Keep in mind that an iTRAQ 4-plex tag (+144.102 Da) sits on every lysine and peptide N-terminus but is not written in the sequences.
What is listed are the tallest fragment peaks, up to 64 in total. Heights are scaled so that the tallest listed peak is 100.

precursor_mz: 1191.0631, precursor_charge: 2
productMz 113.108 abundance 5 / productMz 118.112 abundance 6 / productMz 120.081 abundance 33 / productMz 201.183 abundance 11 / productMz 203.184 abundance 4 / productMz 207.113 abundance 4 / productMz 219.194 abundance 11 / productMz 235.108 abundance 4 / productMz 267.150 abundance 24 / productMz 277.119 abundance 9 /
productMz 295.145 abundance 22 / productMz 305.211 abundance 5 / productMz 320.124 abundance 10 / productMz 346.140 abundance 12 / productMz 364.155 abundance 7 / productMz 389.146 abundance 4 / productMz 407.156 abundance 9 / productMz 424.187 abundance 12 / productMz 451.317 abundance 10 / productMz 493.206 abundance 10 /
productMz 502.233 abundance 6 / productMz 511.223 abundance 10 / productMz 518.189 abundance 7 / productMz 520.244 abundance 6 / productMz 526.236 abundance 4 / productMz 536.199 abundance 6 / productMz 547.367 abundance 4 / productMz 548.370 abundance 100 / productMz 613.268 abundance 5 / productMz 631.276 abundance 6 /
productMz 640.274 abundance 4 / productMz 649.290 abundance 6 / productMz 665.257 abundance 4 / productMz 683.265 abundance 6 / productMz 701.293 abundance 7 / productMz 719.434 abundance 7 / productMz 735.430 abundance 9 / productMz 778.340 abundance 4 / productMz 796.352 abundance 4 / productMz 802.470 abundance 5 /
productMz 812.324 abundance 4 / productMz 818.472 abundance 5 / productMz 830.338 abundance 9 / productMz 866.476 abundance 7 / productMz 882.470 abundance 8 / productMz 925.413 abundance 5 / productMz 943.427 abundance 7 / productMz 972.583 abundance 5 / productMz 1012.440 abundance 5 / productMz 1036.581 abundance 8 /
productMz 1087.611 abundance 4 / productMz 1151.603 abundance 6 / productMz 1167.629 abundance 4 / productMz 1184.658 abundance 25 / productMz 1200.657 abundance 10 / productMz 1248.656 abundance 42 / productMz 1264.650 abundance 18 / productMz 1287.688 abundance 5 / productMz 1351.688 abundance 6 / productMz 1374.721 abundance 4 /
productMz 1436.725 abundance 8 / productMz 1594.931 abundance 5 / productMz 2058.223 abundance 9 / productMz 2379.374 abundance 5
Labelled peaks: 866.476 [y6], 1151.603 [y9 +GDI], 830.338 [b5], 943.427 [b6 +L], 1087.611 [y9-CH4SO], 925.413 [b6-H2O], 120.081 [imm(F)]
Peptide: YMEFDLNGN[Deamidated]GDIDIM[Oxidation]SLK with an M+1 precursor [less likely, 15%] or YMEFDLNGNGDIDIM[Oxidation]SLK with an M+2 precursor [less likely, 15%] or YMEFDLN[Deamidated]GNGDIDIM[Oxidation]SLK with an M+1 precursor [less likely, 5%]
The 1 Da shift has two readings: isotope or deamidation.

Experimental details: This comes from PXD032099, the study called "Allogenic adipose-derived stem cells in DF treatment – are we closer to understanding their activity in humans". The sample under study is from Homo sapiens. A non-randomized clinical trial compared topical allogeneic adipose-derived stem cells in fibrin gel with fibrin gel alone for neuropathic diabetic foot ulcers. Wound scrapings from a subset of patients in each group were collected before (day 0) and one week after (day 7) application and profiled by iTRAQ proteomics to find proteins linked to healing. Experimental condition: material: wound scraping; clinical group: neuropathic diabetic foot ulcer. Enzyme: trypsin. The mass spectrometer was Q Exactive. Fragments with a clear isotope pattern were recalculated as singly charged ions.